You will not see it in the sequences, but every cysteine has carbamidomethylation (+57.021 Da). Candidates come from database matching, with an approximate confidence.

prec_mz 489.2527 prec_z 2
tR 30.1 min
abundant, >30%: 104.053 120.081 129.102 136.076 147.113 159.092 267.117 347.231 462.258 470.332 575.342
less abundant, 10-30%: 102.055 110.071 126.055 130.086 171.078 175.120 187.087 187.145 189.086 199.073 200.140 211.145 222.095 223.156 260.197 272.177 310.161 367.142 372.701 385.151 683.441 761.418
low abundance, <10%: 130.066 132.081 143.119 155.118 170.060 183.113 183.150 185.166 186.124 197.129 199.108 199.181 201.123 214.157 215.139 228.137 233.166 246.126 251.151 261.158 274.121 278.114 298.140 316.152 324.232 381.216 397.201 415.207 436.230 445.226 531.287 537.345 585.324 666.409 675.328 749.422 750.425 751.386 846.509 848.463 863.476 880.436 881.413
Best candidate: ESWIDSLK
Chance of being right: 99%
PTMs: none; Chemical formula: C44H68N10O15; Mass error: +4.4 ppm; Matched intensity: 49%; Precursor neutral mass: 976.491 Da; Stretches of unproven order: none
Fragment ions:
y1 147.113
y2 260.197
y3 347.231
y4 462.258
y5 575.342
y6 761.418
y6^2 381.216
y7 848.463
y1-H2O 129.102
y1-NH3 130.086
y4-NH3 445.226
y6-NH3^2 372.701
b2-H2O 199.073
b3-H2O 385.151
a1 102.055
a2 189.086
internal-SL-H2O 183.113
internal-SL 201.123
internal-SW-CO 246.126
internal-SW 274.121
internal-IDS-H2O 298.140
internal-IDS 316.152
immonium W 159.092

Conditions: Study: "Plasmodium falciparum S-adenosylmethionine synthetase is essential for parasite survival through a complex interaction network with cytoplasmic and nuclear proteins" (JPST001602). Sample conditions: organism: Plasmodium falciparum; strain: NF54; extract: streptavidin pull-down of biotinylated proteins; method: nanoLC-MS/MS Orbitrap Exploris 480 DDA positive mode. Cleavage enzyme: trypsin. Fragment ions were generated by HCD.